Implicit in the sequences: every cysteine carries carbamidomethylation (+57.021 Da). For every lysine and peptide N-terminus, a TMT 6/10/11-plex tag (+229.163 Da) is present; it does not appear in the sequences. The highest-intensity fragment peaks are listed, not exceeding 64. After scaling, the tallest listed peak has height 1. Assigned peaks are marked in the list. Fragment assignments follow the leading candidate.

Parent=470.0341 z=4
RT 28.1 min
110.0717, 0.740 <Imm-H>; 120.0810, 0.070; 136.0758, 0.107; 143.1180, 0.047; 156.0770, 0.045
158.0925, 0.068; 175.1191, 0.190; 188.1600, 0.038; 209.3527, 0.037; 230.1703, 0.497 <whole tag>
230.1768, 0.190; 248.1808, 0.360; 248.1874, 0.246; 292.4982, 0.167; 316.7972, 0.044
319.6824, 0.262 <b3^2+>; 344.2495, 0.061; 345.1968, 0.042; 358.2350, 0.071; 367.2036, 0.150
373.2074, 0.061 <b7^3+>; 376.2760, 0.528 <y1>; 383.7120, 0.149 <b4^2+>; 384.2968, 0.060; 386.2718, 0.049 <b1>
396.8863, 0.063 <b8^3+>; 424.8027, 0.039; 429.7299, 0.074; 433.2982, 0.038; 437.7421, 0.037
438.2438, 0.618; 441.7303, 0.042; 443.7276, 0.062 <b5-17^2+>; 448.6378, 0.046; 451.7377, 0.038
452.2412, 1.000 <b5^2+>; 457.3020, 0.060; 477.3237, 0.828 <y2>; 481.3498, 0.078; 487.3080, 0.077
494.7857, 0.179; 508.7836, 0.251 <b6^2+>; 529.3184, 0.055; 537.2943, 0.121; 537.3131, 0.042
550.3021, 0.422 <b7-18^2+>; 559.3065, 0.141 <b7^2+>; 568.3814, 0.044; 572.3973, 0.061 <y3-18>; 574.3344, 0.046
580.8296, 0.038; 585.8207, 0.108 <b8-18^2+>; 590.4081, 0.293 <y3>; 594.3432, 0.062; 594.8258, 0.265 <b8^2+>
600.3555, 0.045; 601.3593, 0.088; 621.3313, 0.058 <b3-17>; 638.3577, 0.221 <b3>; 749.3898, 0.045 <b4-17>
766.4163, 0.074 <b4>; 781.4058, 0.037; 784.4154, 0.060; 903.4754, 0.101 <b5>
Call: RHDQHITAVLTK
Chance of being right: 99%
Could also be: none found
Modifications: only the fixed ones | Formula: C77[13C]8H143N23[15N]2O22 | Monoisotopic mass: 1876.1049 Da | Intensity explained: 61% | Cleavages seen: 10 of 11 | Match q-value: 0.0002 | Organism: Homo sapiens | Order not shown by the fragments: H2-D3

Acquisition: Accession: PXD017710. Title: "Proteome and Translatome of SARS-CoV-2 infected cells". The sample analysed here came from Homo sapiens. Sample conditions: run type: fraction series; material: cells; fraction: 8. The proteins were cleaved with trypsin. The mass spectrometer used was Q Exactive HF, with HCD as the fragmentation method.